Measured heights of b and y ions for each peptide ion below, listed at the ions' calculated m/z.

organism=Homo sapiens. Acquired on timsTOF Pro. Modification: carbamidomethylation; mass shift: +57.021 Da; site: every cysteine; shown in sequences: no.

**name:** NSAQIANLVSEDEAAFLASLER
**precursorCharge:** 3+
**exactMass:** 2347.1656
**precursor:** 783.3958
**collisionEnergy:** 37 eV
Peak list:
  '575.315','100' "y(5)"
  '812.426','50' "b(8)"
  '835.467','49' "y(7)"
  '417.246','45' "y(3)"
  '585.299','45' "b(6)"
  '977.541','44' "y(9)"
  '1106.584','36' "y(10)"
  '699.342','32' "b(7)"
  '1221.611','32' "y(11)"
  '401.178','31' "b(4)"
  '1242.596','31' "b(12)"
  '514.262','30' "b(5)"
  '1437.686','30' "y(13)"
  '504.278','27' "y(4)"
  '906.504','26' "y(8)"
  '1350.654','24' "y(12)"
  '911.495','21' "b(9)"
  '688.399','18' "y(6)"
  '1513.713','18' "b(15)"
  '304.162','14' "y(2)"
END

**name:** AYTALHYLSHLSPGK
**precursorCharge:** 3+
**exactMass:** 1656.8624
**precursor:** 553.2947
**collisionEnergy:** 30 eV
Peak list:
  '638.362','100' "y(6)"
  '712.388','97' "y(13)++"
  '635.833','94' "b(11)++"
  '626.346','91' "y(11)++"
  '793.920','83' "y(14)++"
  '569.804','81' "y(10)++"
  '657.336','80' "b(6)"
  '838.478','73' "y(8)"
  '407.193','72' "b(4)"
  '301.187','67' "y(3)"
  '388.219','62' "y(4)"
  '725.394','53' "y(7)"
  '661.864','50' "y(12)++"
  '1138.600','47' "y(10)"
  '501.303','45' "y(5)"
  '1001.541','41' "y(9)"
  '251.155','36' "y(5)++"
  '820.399','34' "b(7)"
END

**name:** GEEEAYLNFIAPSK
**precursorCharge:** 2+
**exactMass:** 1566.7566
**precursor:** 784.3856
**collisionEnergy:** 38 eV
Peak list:
  '662.387','100' "y(6)"
  '331.198','98' "y(3)"
  '1052.578','80' "y(9)"
  '1123.615','70' "y(10)"
  '445.157','67' "b(4)"
  '776.430','64' "y(7)"
  '516.194','52' "b(5)"
  '889.514','39' "y(8)"
  '1252.657','36' "y(11)"
END

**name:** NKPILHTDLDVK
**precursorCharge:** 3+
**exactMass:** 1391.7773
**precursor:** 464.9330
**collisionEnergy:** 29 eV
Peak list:
  '474.292','100' "y(4)"
  '804.473','78' "b(7)"
  '460.253','77' "b(8)++"
  '575.827','68' "y(10)++"
  '246.181','59' "y(2)"
  '919.500','59' "b(8)"
  '690.367','55' "y(6)"
  '827.426','53' "y(7)"
  '361.208','43' "y(3)"
  '1147.611','42' "b(10)"
  '940.510','39' "y(8)"
  '1053.594','33' "y(9)"
  '574.309','8' "b(10)++"
END